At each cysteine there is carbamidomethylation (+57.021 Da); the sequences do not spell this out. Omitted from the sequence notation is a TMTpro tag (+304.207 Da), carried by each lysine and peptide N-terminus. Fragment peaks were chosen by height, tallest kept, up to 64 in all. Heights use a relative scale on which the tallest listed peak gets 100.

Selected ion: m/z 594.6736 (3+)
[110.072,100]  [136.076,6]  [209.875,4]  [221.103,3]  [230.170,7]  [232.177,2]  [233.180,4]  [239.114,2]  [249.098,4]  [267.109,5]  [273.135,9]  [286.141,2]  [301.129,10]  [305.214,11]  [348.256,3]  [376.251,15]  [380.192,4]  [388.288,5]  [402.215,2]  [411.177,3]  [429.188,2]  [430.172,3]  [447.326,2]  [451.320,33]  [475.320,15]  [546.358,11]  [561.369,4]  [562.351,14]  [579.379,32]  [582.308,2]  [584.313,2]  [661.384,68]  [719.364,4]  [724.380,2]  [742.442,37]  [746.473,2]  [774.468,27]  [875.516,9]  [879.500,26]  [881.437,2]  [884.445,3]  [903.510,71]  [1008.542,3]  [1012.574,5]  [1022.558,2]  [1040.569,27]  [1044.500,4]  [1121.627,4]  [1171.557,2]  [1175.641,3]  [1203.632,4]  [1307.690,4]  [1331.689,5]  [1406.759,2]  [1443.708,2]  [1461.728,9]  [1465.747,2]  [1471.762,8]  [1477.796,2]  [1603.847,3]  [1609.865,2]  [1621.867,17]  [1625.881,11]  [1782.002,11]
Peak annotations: y1 451.320, y2 579.379, y3 742.442, y4 879.500, y5 1008.542, y6 1121.627, y8 1307.690, y9 1406.759, b1 376.251, b2 475.320, b3 546.358, b4 661.384, b5 774.468, b6 903.510, b7 1040.569, b8 1203.632, b9 1331.689, y2-H2O 561.369, y2-NH3 562.351, b7-H2O 1022.558, a1 348.256, a2 447.326, a5 746.473, a6 875.516, a7 1012.574, a8 1175.641, prec 1782.002, int(EH-CO) 239.114, int(EH-H2O) 249.098, int(EH) 267.109, int(HY-CO) 273.135, int(VAD) 286.141, int(HY) 301.129, int(LEH) 380.192, int(HYQ) 429.188, int(EHY) 430.172, H immonium 110.072, Y immonium 136.076, tag ion 305.214
Peptide call: AVADLEHYQK, secure
Modifications: only the fixed ones; Chemical formula: C68[13C]14H130N16[15N]4O23; Calculated monoisotopic mass: 1780.9969 Da; Share of listed intensity explained: 85%; Bonds covered: 9 of 9; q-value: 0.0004; From protein: Mitochondrial inner membrane protein OXA1L isoform X3 (OXA1L, A0A9F2R4T0); Residues: 180-189; Observed mass: 1780.999 Da

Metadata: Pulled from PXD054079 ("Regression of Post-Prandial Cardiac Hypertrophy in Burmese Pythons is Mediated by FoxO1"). Species of origin: Python bivittatus. Experimental condition: material: heart ventricle tissue; mixed: pooled feeding timepoints (TMT multiplex). The digestion used trypsin. These spectra were measured on Q Exactive HF-X. The software merged each recognised isotope cluster into one peak at charge 1.